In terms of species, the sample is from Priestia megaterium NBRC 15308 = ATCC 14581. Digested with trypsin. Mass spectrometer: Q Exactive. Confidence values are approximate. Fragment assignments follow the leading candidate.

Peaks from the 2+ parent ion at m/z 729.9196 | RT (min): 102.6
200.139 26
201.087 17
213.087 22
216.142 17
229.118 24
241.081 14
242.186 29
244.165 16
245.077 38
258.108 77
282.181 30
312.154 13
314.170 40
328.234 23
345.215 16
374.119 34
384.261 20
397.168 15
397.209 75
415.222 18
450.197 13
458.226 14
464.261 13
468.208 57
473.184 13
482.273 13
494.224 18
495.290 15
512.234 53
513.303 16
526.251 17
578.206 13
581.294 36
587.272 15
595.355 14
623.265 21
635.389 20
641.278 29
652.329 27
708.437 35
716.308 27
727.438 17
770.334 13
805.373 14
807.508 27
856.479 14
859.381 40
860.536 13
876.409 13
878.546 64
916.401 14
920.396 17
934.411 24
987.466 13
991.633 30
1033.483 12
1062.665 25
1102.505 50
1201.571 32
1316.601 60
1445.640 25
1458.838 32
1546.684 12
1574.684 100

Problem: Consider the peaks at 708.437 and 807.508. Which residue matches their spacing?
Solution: Gap: 99.071 | Match: valine (V) | Residue mass: 99.068

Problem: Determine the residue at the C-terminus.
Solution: It is lysine (K).

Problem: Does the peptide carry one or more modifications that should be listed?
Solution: Reportable modification: yes; cyclisation to pyroglutamate on the N-terminus.

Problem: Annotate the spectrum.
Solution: 258.108 is GEA internal; 878.546 is y8; 468.208 is b5; 314.170 is EAL internal; 581.294 is b6; 708.437 is y6; 1458.838 is precursor; 991.633 is y9; 807.508 is y7; 652.329 is b7; 1062.665 is y10; 244.165 is y2; 345.215 is y3; 397.168 is b4; 595.355 is y5; 860.536 is y8-H2O; 482.273 is y4; 450.197 is b5-H2O; 464.261 is y4-H2O

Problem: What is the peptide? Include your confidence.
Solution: (pyro)-QVGEALAVLLHTPK [near certain, 99%]